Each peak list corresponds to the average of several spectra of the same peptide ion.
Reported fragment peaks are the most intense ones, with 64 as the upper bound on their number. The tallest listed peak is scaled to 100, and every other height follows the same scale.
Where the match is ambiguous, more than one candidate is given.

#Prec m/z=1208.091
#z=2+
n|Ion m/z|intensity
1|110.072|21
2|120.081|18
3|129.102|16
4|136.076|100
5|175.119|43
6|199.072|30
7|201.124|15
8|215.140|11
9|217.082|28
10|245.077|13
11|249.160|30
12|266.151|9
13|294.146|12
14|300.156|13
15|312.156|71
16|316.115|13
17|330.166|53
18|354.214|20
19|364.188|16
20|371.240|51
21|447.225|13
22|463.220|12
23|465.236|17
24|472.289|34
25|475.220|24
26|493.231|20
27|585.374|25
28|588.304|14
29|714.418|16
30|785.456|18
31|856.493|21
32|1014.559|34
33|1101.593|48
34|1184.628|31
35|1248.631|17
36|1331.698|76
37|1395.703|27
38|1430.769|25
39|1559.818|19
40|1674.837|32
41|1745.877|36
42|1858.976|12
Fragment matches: Imm-Y = 136.08, y13-CH4SO = 1331.70, b3-H2O = 312.16, b3 = 330.17, y3 = 371.24, y11 = 1101.59, y1 = 175.12, y17-CH4SO = 1745.88, y4 = 472.29, y10 = 1014.56, y16-CH4SO = 1674.84, y12-CH4SO = 1184.63, b2-H2O = 199.07, b2 = 217.08, y13 = 1395.70, y5 = 585.37, y14-CH4SO = 1430.77, b4-H2O = 475.22, y8 = 856.49, y3-NH3 = 354.21, b4 = 493.23, y15-CH4SO = 1559.82, Imm-F = 120.08, y7 = 785.46, a4 = 465.24, y12 = 1248.63, int. SLY = 364.19, y6 = 714.42, int. SL = 201.12, b5-H2O = 588.30, int. ADE = 316.12, int. DE = 245.08, int. LAD = 300.16, y18-CH4SO = 1858.98, int. YLAD = 463.22, int. IT = 215.14
Possible sequences:
* ESLYLADEVFM[+15.9949]SGTAAEITPVR - firm, 99%
Modifications: oxidation on M11
Formula: C106H167N25O37S
Calculated mass: 2414.1675 Da
Bond coverage: 14 of 21
Organism: Escherichia coli
Residues whose order the peaks leave open: E1-S2, L5-V9, G13-T14, P20-V21

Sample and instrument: The specimen is from Escherichia coli. Peptide fragmentation: HCD.